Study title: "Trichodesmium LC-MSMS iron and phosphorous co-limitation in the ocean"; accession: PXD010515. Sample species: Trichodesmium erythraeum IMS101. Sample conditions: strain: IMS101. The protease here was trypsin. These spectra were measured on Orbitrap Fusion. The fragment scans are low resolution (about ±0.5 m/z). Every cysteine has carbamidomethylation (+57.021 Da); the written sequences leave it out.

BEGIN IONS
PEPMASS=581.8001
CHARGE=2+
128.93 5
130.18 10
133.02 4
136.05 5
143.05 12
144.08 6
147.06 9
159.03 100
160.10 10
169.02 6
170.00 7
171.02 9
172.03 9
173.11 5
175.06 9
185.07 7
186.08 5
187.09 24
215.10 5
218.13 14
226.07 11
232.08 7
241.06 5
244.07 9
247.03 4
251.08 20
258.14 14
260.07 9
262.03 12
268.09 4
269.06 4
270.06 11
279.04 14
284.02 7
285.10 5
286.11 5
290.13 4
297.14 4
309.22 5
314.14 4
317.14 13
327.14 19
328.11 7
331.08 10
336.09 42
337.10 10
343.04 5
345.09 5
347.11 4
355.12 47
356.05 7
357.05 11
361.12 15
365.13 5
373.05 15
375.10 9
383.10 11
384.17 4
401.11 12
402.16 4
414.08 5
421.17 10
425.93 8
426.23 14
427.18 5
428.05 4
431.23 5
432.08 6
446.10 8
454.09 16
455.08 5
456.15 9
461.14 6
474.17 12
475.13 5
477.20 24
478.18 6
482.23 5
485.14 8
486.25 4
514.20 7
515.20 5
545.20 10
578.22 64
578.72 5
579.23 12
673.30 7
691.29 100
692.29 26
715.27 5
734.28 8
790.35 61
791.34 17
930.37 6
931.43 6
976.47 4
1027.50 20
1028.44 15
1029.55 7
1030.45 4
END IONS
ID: EGWVLTCVAK
Match probability: 0.99
Next best: n/a
Theoretical neutral mass: 1161.5852 Da
Precursor error: +0.4 ppm
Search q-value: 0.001
Protein: Ferredoxin (2Fe-2S) (Tery_0914, Q117L1)
Location: 72-81
Species: Trichodesmium erythraeum
Order taken from the database: E1-G2
Explained peaks: 147.06 [y1] | 218.13 [y2] | 317.14 [y3] | 477.20 [y4] | 578.22 [y5] | 691.29 [y6] | 790.35 [y7] | 976.47 [y8] | 187.09 [b2] | 373.05 [b3] | 673.30 [y6-H2O] | 169.02 [b2-H2O] | 355.12 [b3-H2O] | 454.09 [b4-H2O] | 345.09 [a3] | 356.05 [b3-H2O isotope] | 455.08 [b4-H2O isotope] | 478.18 [y4 isotope] | 692.29 [y6 isotope] | 791.34 [y7 isotope]